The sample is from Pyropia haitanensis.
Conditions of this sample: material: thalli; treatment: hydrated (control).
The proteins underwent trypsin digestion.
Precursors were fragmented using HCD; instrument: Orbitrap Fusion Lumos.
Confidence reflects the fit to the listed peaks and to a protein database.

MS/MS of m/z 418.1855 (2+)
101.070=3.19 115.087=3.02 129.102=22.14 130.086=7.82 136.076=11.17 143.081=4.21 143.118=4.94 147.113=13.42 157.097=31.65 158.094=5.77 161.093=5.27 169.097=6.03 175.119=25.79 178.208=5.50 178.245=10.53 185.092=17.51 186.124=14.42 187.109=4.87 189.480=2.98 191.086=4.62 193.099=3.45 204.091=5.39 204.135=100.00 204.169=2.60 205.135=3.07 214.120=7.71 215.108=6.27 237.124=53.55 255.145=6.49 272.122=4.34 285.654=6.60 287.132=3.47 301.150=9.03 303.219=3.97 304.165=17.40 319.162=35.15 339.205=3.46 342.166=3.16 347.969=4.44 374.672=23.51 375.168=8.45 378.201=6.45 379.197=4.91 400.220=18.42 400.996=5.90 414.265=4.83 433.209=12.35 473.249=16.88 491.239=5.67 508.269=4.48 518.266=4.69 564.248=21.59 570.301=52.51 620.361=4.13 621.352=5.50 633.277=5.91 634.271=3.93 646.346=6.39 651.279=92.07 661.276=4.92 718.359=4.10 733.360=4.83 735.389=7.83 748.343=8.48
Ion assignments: y1 +R at 175.119; y2 +E at 304.165; y3 +E at 433.209; y4 +M at 564.248; y5 +S at 651.279; y6 +P at 748.343; y6^2+ at 374.672; b2 +SP at 185.092; b3 +S at 272.122; y1-NH3 at 158.094; y2-NH3 at 287.132; y5-H2O at 633.277; a2 at 157.097
Assignment: SPSMEER, probability 99%
Monoisotopic mass: 834.3542 Da
Mass error: +2.7 ppm
Share of listed intensity explained: 33%
Bonds covered: 6 of 6
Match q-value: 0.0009
Stretches of unproven order: none